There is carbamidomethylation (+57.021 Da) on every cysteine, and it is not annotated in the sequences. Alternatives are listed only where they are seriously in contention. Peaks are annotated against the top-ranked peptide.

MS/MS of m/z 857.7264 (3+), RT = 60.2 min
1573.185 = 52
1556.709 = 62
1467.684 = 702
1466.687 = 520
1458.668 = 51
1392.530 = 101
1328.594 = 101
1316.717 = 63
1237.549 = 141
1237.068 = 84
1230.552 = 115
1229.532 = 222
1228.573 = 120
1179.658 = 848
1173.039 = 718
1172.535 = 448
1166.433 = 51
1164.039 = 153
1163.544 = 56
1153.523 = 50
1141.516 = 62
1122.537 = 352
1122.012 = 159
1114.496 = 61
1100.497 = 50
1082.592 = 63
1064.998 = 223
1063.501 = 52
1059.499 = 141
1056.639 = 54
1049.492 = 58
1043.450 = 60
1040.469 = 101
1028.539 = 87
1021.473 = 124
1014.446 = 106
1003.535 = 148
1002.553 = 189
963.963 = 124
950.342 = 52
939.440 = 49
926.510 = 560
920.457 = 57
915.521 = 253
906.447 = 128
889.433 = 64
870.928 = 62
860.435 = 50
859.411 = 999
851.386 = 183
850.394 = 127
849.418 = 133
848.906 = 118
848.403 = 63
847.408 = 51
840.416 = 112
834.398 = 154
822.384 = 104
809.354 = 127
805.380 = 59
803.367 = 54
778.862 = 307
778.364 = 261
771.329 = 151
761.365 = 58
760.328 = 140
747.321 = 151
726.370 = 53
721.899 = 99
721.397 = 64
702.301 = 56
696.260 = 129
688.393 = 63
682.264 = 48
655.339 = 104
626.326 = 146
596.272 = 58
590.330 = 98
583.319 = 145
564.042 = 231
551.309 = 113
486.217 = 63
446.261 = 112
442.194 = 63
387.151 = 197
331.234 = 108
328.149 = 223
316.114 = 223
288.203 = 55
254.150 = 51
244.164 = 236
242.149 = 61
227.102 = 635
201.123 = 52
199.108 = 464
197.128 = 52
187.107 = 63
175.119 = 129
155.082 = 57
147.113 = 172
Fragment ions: 147.113 y1, 331.234 y3, 446.261 y4, 583.319 y5, 926.510 y8, 1082.592 y10, 1179.658 y11, 590.330 y11++, 1316.717 y12, 870.928 y15++, 906.447 y16++, 963.963 y17++, 1021.473 y18++, 1064.998 y19++, 1122.012 y20++, 1172.535 y21++, 1237.068 y22++, 227.102 b2, 328.149 b3, 442.194 b4, 696.260 b12++, 1163.544 y21-H2O++, 199.108 a2, 851.386 p-H2O+++, 254.150 PGV internal, 1164.039 y21-H2O++ M+1, 1173.039 y21++ M+1
Call: PETNSDDACTYHPGVPVFHDALK picked at isotope +1 [90%]
Modifications: only the fixed ones; Calculated monoisotopic mass: 2569.1544 Da; Share of listed intensity explained: 39%; Cleavages seen: 16 of 22; Protein match: Cysteine and histidine-rich domain-containing protein 1 (CHORDC1, Q9UHD1); Organism: Homo sapiens; Order not fixed by the main ion series: C9-Y11, G14-V15, P16-F18, A21-L22

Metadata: The biological material was derived from Homo sapiens. Precursors were fragmented using HCD.